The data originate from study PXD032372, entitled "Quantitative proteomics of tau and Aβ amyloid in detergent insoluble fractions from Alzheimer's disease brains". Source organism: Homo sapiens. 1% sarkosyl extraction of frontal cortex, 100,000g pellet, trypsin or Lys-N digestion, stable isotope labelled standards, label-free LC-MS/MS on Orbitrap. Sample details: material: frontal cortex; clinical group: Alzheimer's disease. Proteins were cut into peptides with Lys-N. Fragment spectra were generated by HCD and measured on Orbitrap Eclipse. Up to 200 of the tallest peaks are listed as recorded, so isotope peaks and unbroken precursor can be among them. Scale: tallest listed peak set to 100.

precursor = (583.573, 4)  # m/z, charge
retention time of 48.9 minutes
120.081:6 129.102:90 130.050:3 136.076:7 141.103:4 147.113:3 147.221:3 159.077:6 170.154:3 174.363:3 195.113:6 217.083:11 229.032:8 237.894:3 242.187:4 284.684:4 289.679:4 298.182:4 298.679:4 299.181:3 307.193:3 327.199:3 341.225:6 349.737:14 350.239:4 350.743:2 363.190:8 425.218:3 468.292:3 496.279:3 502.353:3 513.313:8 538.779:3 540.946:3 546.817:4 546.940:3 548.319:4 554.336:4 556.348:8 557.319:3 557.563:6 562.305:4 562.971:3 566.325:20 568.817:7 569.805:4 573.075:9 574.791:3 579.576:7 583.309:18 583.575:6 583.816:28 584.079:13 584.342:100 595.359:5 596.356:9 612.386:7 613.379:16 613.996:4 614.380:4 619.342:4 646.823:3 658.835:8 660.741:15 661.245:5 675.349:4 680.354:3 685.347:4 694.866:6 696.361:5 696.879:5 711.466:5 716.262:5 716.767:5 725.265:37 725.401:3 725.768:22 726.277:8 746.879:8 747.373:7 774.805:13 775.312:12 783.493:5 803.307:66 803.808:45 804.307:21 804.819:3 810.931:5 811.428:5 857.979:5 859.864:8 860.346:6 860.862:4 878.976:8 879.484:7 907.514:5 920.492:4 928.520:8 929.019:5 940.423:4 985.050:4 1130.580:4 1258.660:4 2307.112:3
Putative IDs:
1) KRN[Deamidated]IVVKTVEMRDGEVIKES	fairly confident
PTMs: deamidation on N3
Molecular formula: C99H175N29O33S
Explained intensity: 13%
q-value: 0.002
Source protein: Glial fibrillary acidic protein (GFAP, P14136)
Species: Homo sapiens
Order not shown by the fragments: K1-I4, E10-E15, K18-S20
Assigned peaks: y3 = 363.190 | y11++ = 646.823 | y12++ = 696.361 | y13++ = 746.879 | y14++ = 810.931 | y14+++ = 540.946 | b4 = 513.313 | b5 = 612.386 | b6 = 711.466 | b15++ = 878.976 | b16++ = 928.520 | b16+++ = 619.342 | b17++ = 985.050 | y2-H2O = 217.083 | y5-H2O = 557.319 | b4-NH3 = 496.279 | b5-NH3 = 595.359 | b5-NH3++ = 298.182 | prec++++ = 583.575 | y14++ 13C = 811.428 | b15++ 13C = 879.484 | b16++ 13C = 929.019